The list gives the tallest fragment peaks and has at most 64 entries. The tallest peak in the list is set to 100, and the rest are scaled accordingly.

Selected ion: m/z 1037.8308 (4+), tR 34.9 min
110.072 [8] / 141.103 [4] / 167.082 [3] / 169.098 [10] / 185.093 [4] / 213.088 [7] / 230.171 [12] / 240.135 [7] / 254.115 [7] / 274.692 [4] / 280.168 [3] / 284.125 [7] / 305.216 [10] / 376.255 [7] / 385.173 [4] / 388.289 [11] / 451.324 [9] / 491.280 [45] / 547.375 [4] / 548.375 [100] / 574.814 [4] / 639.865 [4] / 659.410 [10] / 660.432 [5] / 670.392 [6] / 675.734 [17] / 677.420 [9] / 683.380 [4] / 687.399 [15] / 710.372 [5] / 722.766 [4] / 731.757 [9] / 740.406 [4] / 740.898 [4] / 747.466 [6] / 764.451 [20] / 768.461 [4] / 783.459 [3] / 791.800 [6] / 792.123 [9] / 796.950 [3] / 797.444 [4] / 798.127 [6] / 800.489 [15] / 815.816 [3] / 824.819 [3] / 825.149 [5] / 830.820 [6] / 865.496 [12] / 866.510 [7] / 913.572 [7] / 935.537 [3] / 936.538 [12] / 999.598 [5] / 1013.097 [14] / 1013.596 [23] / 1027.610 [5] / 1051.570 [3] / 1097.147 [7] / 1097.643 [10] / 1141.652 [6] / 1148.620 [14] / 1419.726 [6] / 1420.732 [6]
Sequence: (tmtpro)-ADPVLLNNHSNLK(tmtpro)PAPTVPAAPSSPDATSEPK(tmtpro) - 99%
Mods: a TMTpro tag on the N-terminus, a TMTpro tag on K13 and a TMTpro tag on K32
Precursor error: +5.0 ppm
Matched intensity: 80%
Protein: Cell cycle exit and neuronal differentiation protein 1 (Cend1, Q9JKC6)
Location: 67-98
Stretches of unproven order: P3-V4, P14-A15, P16-V18, P19-A21, P22-S24
Fragment ions:
imm. H	110.072
internal PA-CO	141.103
internal PS-H2O	167.082
internal PA	169.098
internal PS	185.093
internal DP	213.088
internal PAA	240.135
y2²⁺	274.692
internal PDA	284.125
whole tag	305.216
b1	376.255
internal PDAT	385.173
y1	451.324
b2	491.280
y2	548.375
y8²⁺	574.814
b9²⁺	639.865
y3-H2O	659.410
b13³⁺	675.734
y3	677.420
b10²⁺	683.380
b4	687.399
y11²⁺	710.372
b15³⁺	731.757
b11²⁺	740.406
y4	764.451
b12²⁺	796.950
b5	800.489
b18³⁺	830.820
y5	865.496
b6	913.572
y6	936.538
b13²⁺	1013.097
b13²⁺+i	1013.596
b7	1027.610
y7	1051.570
b15²⁺	1097.147
b15²⁺+i	1097.643
b8	1141.652
y8	1148.620
y11	1419.726
y11+i	1420.732

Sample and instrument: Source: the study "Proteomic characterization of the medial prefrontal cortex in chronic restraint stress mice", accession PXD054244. This one is from Mus musculus. Digestion was done with trypsin. The instrument in this experiment was Orbitrap Fusion Lumos.